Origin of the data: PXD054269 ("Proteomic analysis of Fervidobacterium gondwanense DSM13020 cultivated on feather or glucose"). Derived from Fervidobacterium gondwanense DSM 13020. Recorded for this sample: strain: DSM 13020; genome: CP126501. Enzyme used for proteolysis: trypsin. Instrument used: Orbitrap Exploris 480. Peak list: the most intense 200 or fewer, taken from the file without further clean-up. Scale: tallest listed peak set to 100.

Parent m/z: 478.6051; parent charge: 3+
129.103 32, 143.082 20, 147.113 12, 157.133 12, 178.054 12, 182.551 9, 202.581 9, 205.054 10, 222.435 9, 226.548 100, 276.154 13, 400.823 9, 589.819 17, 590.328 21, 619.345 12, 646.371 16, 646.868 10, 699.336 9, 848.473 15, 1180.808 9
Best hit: AALSDKTKPFVEK, 99%
PTMs: none
Calculated monoisotopic mass: 1432.7926 Da
Intensity explained: 41%
Cleavages seen: 6 of 12
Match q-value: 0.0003
Protein match: Amino acid/amide ABC transporter substrate-binding protein, HAAT family (TC 3.A.1.4.-) (SAMN02745226_00286, A0A1M7RX01)
Protein positions: 276-288
Taxon: Fervidobacterium gondwanense
Precursor neutral mass: 1432.793 Da
Marked peaks: 147.113 (y1) | 276.154 (y2) | 619.345 (y5) | 848.473 (y7) | 589.819 (y10++) | 646.371 (y11++) | 143.082 (b2) | 129.103 (y1-H2O) | 646.868 (y11++ isotope)